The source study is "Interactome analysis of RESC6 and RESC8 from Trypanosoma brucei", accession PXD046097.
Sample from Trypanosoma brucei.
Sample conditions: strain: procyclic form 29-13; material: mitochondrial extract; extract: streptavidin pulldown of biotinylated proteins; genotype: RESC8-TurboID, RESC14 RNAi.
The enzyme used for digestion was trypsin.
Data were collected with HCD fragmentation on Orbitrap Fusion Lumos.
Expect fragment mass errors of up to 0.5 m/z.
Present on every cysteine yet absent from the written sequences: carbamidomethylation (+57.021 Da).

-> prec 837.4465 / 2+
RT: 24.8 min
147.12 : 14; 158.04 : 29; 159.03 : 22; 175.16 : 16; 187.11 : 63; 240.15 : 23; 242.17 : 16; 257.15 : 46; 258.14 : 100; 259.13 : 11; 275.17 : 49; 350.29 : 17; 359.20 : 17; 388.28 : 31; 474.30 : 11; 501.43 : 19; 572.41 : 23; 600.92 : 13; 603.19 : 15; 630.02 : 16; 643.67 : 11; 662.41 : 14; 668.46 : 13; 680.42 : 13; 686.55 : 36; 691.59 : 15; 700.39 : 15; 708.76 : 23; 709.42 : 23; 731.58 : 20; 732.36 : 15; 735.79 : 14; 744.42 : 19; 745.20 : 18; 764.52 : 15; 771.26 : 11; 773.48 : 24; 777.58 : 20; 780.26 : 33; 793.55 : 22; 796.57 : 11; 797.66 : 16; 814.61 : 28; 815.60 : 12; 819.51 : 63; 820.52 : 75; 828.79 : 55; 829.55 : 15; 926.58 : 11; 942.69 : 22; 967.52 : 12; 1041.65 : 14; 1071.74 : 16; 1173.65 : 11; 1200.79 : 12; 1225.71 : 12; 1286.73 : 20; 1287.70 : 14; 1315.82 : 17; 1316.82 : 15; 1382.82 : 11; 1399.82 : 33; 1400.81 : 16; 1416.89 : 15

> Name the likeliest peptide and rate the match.
DAATDEEKKNALIQK
Confidence: almost certain, 99%

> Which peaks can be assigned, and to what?
y1 147.12
y2 275.17
y3 388.28
y4 501.43
y5 572.41
y6 686.55
y7 814.61
y8 942.69
y9 1071.74
y10 1200.79
y10++ 600.92
y11 1315.82
y12 1416.89
y13++ 744.42
y14++ 780.26
b2 187.11
b3 258.14
b4 359.20
b5 474.30
b6 603.19
b11 1173.65
b12 1286.73
b13 1399.82
b14++ 764.52
y2-H2O 257.15
y6-H2O 668.46
y7-H2O 796.57
b3-H2O 240.15
b13-NH3 1382.82
precursor-H2O++ 828.79
y7 isotope 815.60
b12 isotope 1287.70
y11 isotope 1316.82
b13 isotope 1400.81

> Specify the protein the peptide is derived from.
Calpain, putative (Tb08.28A12.350, Q57WJ7), residues 407 to 421 (other genes whose proteins hold it: 1).

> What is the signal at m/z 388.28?
Peak m/z 388.28 -> y3: the last 3 residues (IQK), charge 1+.